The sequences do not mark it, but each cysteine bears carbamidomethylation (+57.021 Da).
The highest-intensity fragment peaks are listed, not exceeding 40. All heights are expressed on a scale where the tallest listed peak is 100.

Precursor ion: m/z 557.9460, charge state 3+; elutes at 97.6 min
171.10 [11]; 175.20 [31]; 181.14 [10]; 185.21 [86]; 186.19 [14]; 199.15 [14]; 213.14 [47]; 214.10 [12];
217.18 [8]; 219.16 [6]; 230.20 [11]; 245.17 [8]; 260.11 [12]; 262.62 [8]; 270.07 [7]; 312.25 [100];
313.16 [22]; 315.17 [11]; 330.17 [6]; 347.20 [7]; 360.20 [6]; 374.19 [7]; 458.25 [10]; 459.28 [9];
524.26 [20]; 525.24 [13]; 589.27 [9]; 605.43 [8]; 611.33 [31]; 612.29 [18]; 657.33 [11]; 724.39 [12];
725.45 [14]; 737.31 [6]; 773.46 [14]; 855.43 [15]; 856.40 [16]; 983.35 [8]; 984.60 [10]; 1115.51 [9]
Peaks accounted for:
175.20	y1+ +R
312.25	y2+ +H
524.26	y4+ +PD
262.62	y4++
611.33	y5+ +S
724.39	y6+ +L
855.43	y7+ +M
983.35	y8+ +Q
213.14	b2+ +LV
360.20	b3+ +F
185.21	a2+
Shortlist:
* LVFPTMQMLSPDHR (almost certain)
Mass error: -6.6 ppm
Source protein: Lysine 2,3-aminomutase (AB1Y20_007587, A0AB34IVN3)
Protein positions: 129-142
Observed mass: 1670.816 Da

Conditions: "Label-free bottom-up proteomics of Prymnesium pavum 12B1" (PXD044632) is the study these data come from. Taxonomy: Prymnesium parvum. Experimental condition: strain: 12B1; material: lyophilized cell pellet; extract: tryptic peptides (urea/SDS lysate). The digest was prepared with trypsin. Run on Orbitrap Fusion, fragmented with HCD. MS2 resolution: low (0.5 m/z tolerance).